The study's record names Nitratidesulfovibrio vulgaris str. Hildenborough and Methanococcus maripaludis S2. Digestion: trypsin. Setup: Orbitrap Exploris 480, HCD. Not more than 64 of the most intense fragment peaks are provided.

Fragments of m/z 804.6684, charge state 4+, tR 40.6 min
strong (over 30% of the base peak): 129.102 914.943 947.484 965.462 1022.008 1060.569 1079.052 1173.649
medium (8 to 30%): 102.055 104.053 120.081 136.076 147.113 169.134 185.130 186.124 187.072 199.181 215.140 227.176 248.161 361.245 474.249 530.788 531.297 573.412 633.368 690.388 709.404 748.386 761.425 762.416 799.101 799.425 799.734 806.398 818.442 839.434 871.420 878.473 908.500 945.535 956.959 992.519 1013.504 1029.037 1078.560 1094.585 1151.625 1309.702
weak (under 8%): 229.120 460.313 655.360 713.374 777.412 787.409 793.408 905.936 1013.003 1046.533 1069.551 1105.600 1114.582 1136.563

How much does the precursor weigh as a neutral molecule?
Taking the proton mass 1.00728 off the m/z and then multiplying by 4 gives 3214.644 Da.

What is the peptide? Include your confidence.
KVEYLGAGEILLTSMDADGTKDGYDLVLTK - 99%

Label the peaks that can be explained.
947.484 -> b9 | 965.462 -> y18(2+) | 1060.569 -> b10 | 129.102 -> y1-H2O | 1022.008 -> y19(2+) | 914.943 -> y17(2+) | 1173.649 -> b11 | 361.245 -> y3 | 248.161 -> y2 | 871.420 -> y16(2+) | 199.181 -> IL-CO internal | 227.176 -> IL internal | 761.425 -> b7 | 818.442 -> b8 | 136.076 -> imm Y | 748.386 -> y14(2+) | 147.113 -> y1 | 102.055 -> imm E | 474.249 -> b9(2+) | 1309.702 -> y12 | 215.140 -> LT internal | 530.788 -> b10(2+) | 187.072 -> GE internal | 690.388 -> b6 | 633.368 -> b5 | 104.053 -> imm M | 1151.625 -> y10 | 905.936 -> y17-H2O(2+) | 229.120 -> VE internal | 1013.003 -> y19-H2O(2+) | 1069.551 -> y20-H2O(2+) | 655.360 -> y12(2+) | 460.313 -> y4